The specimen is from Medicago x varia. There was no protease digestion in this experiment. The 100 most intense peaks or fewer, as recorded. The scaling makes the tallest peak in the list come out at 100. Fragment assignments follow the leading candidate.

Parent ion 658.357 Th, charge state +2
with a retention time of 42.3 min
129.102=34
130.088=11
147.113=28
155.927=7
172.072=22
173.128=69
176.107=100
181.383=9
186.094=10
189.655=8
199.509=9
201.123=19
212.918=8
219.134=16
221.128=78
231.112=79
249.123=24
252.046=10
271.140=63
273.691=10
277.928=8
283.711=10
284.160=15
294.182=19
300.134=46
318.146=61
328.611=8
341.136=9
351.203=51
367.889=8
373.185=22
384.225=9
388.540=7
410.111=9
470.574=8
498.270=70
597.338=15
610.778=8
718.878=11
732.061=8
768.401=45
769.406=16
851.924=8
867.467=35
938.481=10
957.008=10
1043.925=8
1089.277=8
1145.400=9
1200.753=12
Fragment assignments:
y1-H2O: 129.10
y1-NH3: 130.09
y1: 147.11
int GN: 172.07
int SI-CO: 173.13
int SI: 201.12
a2: 221.13
b2-H2O: 231.11
b2: 249.12
int VGN: 271.14
y2: 294.18
b3-H2O: 318.15
y3: 351.20
int IVGN: 384.23
y4: 498.27
y5: 597.34
y7: 768.40
y7 isotope: 769.41
y8: 867.47
Assignment: FTSIVGNVFGFK - 99%
Mods: none; Molecular formula: C64H94N14O16; Calculated monoisotopic mass: 1314.6972 Da; Intensity explained: 64%; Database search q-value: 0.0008; Precursor neutral mass: 1314.699 Da; Order not fixed by the main ion series: F1-T2, S3-I4, G6-N7